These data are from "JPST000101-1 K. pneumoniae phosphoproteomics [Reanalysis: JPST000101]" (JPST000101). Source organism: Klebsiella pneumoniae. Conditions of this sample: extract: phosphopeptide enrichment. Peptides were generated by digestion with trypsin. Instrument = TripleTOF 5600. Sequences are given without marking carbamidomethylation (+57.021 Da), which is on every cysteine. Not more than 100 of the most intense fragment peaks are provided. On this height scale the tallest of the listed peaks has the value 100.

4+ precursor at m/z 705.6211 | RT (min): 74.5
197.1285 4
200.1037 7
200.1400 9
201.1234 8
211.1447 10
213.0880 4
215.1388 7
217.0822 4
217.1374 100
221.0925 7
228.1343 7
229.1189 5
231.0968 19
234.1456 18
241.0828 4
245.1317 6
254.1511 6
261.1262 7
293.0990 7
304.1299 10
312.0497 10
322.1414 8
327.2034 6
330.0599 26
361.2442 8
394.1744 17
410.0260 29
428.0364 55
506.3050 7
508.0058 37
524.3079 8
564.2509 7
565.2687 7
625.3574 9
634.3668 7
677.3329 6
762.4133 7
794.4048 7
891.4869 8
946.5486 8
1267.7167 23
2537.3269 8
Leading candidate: MIYGTLTEELSNTVHALALHTYTIK
Est. probability: 0.90
PTMs: none
Share of listed intensity explained: 33%
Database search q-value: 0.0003
Measured neutral mass: 2818.455 Da
Stretches of unproven order: M1-I2, Y3-V14, H15-L19, T23-K25
Marked peaks: 217.1374 a2, 245.1317 b2, 304.1299 internal-YGT-H2O, 322.1414 internal-YGT, 361.2442 y3, 524.3079 y4, 625.3574 y5, 634.3668 y11++, 762.4133 y6, 1267.7167 y11